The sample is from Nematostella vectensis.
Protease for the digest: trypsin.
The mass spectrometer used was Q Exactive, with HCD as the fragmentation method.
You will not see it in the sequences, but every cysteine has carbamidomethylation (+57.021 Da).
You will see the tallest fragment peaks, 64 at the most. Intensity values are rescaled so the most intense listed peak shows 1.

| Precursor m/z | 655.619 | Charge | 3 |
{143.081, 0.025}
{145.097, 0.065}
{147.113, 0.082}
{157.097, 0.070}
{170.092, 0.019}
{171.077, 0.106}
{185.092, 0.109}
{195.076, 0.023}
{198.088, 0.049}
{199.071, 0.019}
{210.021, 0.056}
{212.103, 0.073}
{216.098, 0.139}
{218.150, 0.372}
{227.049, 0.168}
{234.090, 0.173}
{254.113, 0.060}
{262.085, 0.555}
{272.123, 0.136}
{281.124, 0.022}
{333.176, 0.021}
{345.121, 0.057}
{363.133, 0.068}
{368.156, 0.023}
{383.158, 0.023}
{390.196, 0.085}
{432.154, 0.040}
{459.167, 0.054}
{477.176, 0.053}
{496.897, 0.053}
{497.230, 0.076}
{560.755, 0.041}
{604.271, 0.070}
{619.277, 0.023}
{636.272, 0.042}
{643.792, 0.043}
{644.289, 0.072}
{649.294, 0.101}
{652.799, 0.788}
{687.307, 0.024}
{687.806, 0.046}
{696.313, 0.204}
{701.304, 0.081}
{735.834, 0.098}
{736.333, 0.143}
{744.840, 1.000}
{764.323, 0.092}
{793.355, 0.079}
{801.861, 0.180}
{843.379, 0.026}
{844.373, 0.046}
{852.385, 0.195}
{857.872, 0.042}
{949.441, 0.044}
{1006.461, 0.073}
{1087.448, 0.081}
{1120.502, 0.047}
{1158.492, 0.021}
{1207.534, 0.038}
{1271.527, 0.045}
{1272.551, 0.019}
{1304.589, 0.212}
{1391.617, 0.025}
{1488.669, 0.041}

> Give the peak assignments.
{"y(1)": 147.113, "y(2)": 218.150, "y(3)": 333.176, "y(4)": 390.196, "y(6)": 649.294, "y(7)": 764.323, "y(9)": 949.441, "y(10)": 1006.461, "y(11)": 1120.502, "y(11)^2+": 560.755, "y(12)": 1207.534, "y(12)^2+": 604.271, "y(13)": 1304.589, "y(13)^2+": 652.799, "y(14)": 1391.617, "y(14)^2+": 696.313, "y(15)": 1488.669, "y(15)^2+": 744.840, "y(16)^2+": 801.861, "y(17)^2+": 852.385, "b(2)": 262.085, "b(3)": 363.133, "b(4)": 477.176, "y(13)-H2O^2+": 643.792, "y(13)-NH3^2+": 644.289, "y(14)-H2O^2+": 687.307, "y(14)-NH3^2+": 687.806, "y(15)-H2O^2+": 735.834, "y(15)-NH3^2+": 736.333, "y(16)-NH3^2+": 793.355, "y(17)-H2O^2+": 843.379, "b(3)-H2O": 345.121, "b(4)-H2O": 459.167, "a(2)": 234.090, "internal VG": 157.097, "internal PS": 185.092, "internal TN-H2O": 198.088, "internal NP": 212.103, "internal TN": 216.098, "internal SPS-H2O": 254.113, "internal SPS": 272.123, "internal DCVG": 432.154}

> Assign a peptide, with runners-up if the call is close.
TCTNPSPSNGGKDCVGDAK
Assignment confidence: secure
Not ruled out: none in contention

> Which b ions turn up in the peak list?
b2, b3 and b4.

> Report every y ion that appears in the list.
y1, y2, y3, y4, y6, y7, y9, y10, y11, y12, y13, y14, y15, y16 and y17.

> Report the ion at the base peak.
m/z 744.840: y(15)^2+, the last 15 residues (PSPSNGGKDCVGDAK), charge 2+.